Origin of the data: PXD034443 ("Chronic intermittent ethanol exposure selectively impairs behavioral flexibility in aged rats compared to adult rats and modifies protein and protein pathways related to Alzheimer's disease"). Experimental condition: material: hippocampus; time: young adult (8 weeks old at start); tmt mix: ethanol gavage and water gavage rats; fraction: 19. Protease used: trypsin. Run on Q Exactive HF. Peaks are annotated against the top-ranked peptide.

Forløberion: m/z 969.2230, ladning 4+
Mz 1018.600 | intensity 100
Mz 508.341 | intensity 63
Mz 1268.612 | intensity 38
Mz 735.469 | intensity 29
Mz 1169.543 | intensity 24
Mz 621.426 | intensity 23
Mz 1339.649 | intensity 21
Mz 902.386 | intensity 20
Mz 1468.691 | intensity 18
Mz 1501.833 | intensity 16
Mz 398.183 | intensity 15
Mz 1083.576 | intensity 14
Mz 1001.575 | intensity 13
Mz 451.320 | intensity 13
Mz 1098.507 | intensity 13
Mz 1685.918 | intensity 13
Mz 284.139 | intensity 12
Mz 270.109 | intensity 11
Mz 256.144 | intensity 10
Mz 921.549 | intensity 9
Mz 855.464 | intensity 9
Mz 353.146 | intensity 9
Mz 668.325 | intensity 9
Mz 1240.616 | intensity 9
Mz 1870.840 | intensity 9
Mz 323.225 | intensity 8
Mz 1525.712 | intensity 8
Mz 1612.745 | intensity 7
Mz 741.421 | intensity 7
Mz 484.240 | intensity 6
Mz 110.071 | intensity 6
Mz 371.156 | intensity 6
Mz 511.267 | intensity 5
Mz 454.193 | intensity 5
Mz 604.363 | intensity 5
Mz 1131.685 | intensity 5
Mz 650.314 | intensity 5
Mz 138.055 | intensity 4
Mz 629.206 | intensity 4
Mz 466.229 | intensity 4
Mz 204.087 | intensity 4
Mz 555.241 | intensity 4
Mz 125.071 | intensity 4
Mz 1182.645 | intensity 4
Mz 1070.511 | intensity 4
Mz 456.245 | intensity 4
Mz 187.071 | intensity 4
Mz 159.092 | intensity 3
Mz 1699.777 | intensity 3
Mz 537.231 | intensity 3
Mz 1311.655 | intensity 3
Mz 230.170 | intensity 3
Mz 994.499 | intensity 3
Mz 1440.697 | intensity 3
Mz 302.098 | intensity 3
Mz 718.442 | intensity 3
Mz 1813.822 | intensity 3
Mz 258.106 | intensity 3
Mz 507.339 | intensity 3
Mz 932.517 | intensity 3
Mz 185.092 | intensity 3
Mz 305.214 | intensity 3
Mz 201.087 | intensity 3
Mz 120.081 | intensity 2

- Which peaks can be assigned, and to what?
  y1 +K(tmtpro) = 451.320 | y2 +G = 508.341 | y3 +L = 621.426 | y4 +N = 735.469 | y5 +W = 921.549 | y6 +P = 1018.600 | y7 +L = 1131.685 | y11 = 1501.833 | y13 +PS = 1685.918 | b2 +(ac)-SG = 187.071 | b8 = 902.386 | b10 +PV = 1098.507 | b11 +A = 1169.543 | b12 +V = 1268.612 | b13 +A = 1339.649 | b14 +E = 1468.691 | b15 +G = 1525.712 | b16 +S = 1612.745 | b17 +S = 1699.777 | b18 +N = 1813.822 | b19 +G = 1870.840 | y4-17 = 718.442 | y6-17 = 1001.575 | b6-18 = 629.206 | a10 = 1070.511 | a12 = 1240.616 | a13 = 1311.655 | a14 = 1440.697 | SP internal = 185.092 | AE internal = 201.087 | PW-28 internal = 256.144 | PGD internal = 270.109 | PW internal = 284.139 | GED internal = 302.098 | PGDT internal = 371.156 | PWN internal = 398.183 | PSPGD internal = 454.193 | PGDTL internal = 484.240 | LPWN internal = 511.267 | PSPGDT internal = 555.241 | Imm-W = 159.092 | tag ion = 305.214

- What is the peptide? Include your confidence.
  (ac)-SGEDSEVRPVAVAEGSSNGSSGSPSPGDTLPWNLGK(tmtpro)
Estimated probability: 99%
Alternatives: none